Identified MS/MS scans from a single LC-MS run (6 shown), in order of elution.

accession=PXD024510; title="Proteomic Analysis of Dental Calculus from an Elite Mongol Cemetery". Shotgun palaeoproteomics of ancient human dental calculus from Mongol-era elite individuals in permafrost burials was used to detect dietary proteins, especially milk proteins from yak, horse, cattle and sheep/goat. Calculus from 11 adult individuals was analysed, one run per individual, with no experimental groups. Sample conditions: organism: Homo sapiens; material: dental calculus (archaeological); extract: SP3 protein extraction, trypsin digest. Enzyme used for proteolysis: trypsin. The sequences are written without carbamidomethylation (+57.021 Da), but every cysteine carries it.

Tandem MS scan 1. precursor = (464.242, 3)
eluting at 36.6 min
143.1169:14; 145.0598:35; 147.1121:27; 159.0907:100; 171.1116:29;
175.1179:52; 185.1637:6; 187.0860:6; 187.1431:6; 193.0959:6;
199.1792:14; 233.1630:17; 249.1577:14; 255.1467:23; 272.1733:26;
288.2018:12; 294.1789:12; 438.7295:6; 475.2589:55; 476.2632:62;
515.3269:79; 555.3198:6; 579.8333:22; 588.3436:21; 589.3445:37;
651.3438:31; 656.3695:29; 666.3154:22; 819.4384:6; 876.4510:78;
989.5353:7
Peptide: SGAWLGYTGHTIK
Match confidence: 99%
Mods: none; Intensity explained: 34%; Bonds covered: 7 of 12
Labelled peaks: y1 (147.11); y5 (555.32); y6 (656.37); y7 (819.44); y8 (876.45); y8++ (438.73); y9 (989.54); b2 (145.06); imm. W (159.09)

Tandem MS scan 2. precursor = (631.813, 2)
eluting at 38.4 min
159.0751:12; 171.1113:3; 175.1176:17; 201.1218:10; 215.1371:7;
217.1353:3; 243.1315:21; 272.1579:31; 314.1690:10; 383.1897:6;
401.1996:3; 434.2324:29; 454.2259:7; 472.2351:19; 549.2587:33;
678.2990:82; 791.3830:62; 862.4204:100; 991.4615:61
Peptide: TGLEAIEDATSR
Match confidence: 99%
Mods: none; Intensity explained: 98%; Bonds covered: 8 of 11
Labelled peaks: y1 (175.12); y4 (434.23); y5 (549.26); y6 (678.30); y7 (791.38); y8 (862.42); y9 (991.46); b2 (159.08); b3 (272.16); b4 (401.20); b5 (472.24); b4-H2O (383.19); b5-H2O (454.23); int GL (171.11); int LE-CO (215.14); int LE (243.13); int LEA (314.17)

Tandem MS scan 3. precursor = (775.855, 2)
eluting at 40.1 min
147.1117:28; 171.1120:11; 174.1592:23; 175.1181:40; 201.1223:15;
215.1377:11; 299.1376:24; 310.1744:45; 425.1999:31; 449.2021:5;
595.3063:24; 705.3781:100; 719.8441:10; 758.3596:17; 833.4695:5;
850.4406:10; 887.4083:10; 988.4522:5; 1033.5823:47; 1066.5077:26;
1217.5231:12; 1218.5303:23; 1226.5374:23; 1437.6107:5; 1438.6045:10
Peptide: IGYDNTEYGIDYK
Match confidence: 99%
Mods: none; Intensity explained: 34%; Bonds covered: 11 of 12
Labelled peaks: y1 (147.11); y2 (310.17); y3 (425.20); y5 (595.31); y6 (758.36); y7 (887.41); y8 (988.45); y10 (1217.52); y12 (1437.61); b2 (171.11); b4 (449.20)

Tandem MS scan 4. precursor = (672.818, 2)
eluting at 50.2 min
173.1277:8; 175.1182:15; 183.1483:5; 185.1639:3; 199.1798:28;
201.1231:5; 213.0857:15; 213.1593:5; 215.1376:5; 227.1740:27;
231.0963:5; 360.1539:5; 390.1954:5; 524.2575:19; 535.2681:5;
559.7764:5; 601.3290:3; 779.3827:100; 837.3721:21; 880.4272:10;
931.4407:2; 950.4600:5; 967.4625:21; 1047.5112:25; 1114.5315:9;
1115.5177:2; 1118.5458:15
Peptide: ETFSTPFMAASR
Match confidence: 99%
Mods: none; Intensity explained: 51%; Bonds covered: 6 of 11
Labelled peaks: y1 (175.12); y5 (535.27); y7 (779.38); y7++ (390.20); y8 (880.43); y9 (967.46); y10 (1114.53); b2 (231.10); b2-H2O (213.09); b3-H2O (360.15)

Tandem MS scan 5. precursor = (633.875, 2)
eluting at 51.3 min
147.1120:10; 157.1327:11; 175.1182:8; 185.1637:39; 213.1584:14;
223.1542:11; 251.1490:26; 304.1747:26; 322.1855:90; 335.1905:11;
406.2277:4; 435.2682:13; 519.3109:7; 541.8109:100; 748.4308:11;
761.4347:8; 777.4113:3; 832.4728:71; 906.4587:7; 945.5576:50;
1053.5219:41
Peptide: AIHLAEILASTK
Match confidence: 99%
Mods: none; Intensity explained: 80%; Bonds covered: 8 of 11
Labelled peaks: y1 (147.11); y3 (335.19); y4 (406.23); y5 (519.31); y7 (761.43); y8 (832.47); y9 (945.56); y10++ (541.81); b3 (322.19); b4 (435.27); b7 (748.43); b3-H2O (304.17); a2 (157.13); int IH-CO (223.15); int IH (251.15)

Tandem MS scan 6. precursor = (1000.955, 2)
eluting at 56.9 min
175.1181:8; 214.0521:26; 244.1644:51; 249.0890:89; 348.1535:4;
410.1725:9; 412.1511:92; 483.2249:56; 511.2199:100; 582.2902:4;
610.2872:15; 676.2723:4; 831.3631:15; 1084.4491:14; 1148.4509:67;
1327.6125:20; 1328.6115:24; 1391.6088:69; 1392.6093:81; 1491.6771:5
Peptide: TM[Oxidation]YVVPFGM[Oxidation]GPLDSDDPK
Match confidence: 90%
Mods: oxidation on M2 and oxidation on M9; Intensity explained: 82%; Bonds covered: 6 of 17
Labelled peaks: y2 (244.16); y6 (676.27); y13 (1391.61); b2 (249.09); b3 (412.15); b4 (511.22); b5 (610.29); y13-CH4SO (1327.61); b3-CH4SO (348.15); a4 (483.22); a5 (582.29); int M[Oxidation]YV (410.17); y13-CH4SO M+1 (1328.61); y13 M+1 (1392.61)